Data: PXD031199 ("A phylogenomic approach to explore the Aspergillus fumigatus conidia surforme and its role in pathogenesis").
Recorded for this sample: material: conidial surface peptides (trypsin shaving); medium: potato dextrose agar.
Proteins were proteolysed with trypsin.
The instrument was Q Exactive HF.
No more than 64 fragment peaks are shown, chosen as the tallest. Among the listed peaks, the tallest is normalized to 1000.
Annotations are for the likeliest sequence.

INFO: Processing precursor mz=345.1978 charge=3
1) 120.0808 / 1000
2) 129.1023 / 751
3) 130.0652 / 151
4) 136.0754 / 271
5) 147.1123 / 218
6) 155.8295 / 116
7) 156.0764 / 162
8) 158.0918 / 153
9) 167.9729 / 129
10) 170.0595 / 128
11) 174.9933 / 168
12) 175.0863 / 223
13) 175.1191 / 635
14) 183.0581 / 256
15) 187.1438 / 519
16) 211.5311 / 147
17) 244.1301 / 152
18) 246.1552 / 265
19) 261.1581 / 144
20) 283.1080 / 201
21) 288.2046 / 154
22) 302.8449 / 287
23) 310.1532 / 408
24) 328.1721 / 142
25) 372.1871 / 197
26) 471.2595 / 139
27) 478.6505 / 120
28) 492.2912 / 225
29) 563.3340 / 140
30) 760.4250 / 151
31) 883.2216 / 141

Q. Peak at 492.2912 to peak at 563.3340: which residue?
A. The distance between the peaks is 71.0428, which fits the residue mass of alanine (A), 71.0371.

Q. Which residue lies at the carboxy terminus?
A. Arginine, symbol R.

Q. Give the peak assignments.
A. {"y1 +R": 175.1191, "y2 +A": 246.1552, "y4 +FV": 492.2912, "y5 +A": 563.3340, "b2 +KD": 244.1301, "b4 +AG": 372.1871, "b5 +V": 471.2595, "y1-17": 158.0918, "imm. F": 120.0808}

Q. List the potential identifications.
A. KDAGVAFVAR
Confidence: 99%

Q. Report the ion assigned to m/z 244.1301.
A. m/z 244.1301 is b2: the first 2 residues (KD), charge 1+.